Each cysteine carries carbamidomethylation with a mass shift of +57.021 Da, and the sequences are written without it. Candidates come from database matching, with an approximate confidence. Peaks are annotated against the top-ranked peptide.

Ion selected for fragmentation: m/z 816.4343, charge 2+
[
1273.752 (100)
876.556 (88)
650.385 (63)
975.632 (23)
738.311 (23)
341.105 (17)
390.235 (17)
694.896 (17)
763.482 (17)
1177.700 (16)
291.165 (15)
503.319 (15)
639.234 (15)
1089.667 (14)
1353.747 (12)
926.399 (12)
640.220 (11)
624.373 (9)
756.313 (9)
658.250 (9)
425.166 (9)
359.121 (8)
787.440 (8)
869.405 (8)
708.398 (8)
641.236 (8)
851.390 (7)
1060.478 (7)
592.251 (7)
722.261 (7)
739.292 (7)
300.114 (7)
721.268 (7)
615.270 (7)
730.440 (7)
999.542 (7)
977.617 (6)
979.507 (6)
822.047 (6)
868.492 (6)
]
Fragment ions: y3 at 291.165 | b3-H2O at 341.105 | b3 at 359.121 | y4 at 390.235 | y5 at 503.319 | int(PSNVLL) at 624.373 | b6-H2O at 639.234 | b6-NH3 at 640.220 | y6 at 650.385 | y13++ at 694.896 | b7-H2O at 738.311 | b7-NH3 at 739.292 | b7 at 756.313 | y7 at 763.482 | b8-H2O at 851.390 | b8 at 869.405 | y8 at 876.556 | y9 at 975.632 | y10 at 1089.667 | y12 at 1273.752
Putative IDs:
* ENDPSNVLLFLVGSK: 99%
PTMs: none | Molecular formula: C73H118N18O24 | Calculated mass: 1630.8566 Da | Share of listed intensity explained: 75% | Backbone bonds with an ion: 10 of 14 | Measured neutral mass: 1630.854 Da | Residues whose order the peaks leave open: E1-N2, P4-S5, G13-K15

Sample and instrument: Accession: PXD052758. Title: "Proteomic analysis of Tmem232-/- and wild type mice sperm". The sample is from Mus musculus. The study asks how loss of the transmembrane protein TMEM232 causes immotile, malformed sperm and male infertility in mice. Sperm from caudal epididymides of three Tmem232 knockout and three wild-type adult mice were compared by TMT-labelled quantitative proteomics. Experimental condition: material: sperm from caudal epididymis; time: 8 weeks old; multiplexed genotypes: Tmem232 knockout and wild type. For digestion, trypsin was used. These spectra were measured on timsTOF Pro. Fragments with a clear isotope pattern were recalculated as singly charged ions.